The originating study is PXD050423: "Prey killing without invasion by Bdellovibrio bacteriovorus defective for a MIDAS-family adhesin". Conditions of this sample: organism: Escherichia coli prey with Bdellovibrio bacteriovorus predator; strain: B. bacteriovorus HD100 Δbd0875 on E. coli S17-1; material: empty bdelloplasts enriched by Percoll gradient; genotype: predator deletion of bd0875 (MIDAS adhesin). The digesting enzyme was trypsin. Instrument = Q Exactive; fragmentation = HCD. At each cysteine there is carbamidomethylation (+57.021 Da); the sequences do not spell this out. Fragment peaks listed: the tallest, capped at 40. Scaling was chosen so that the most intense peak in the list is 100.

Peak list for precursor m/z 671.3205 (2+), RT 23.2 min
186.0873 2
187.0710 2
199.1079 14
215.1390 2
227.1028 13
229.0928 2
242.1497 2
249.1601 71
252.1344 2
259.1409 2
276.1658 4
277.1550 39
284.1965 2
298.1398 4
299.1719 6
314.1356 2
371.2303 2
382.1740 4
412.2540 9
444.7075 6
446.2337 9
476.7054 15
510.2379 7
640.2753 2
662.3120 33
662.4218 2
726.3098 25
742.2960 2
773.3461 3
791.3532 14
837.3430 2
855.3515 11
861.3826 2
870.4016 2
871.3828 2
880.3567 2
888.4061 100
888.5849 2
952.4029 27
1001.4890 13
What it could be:
1) LYLPESESM[+15.9949]TR (high, 99%)
PTMs: oxidation on M9 | Formula: C57H92N14O21S | Calculated monoisotopic mass: 1340.6282 Da | Precursor mass error: -1.3 ppm | Bonds covered: 6 of 10 | Cleavage: one end was not made by the enzyme | Order not fixed by the main ion series: L1-Y2, S6-E7, S8-M9, T10-R11
Explained peaks: 276.1658 y2, 510.2379 y4, 726.3098 y6, 855.3515 y7, 952.4029 y8, 476.7054 y8 2+, 277.1550 b2, 446.2337 y4-CH4SO, 791.3532 y7-CH4SO, 837.3430 y7-H2O, 888.4061 y8-CH4SO, 444.7075 y8-CH4SO 2+, 1001.4890 y9-CH4SO, 259.1409 b2-H2O, 249.1601 a2, 662.3120 parent-H2O 2+, 199.1079 PE-CO internal, 227.1028 PE internal, 314.1356 PES internal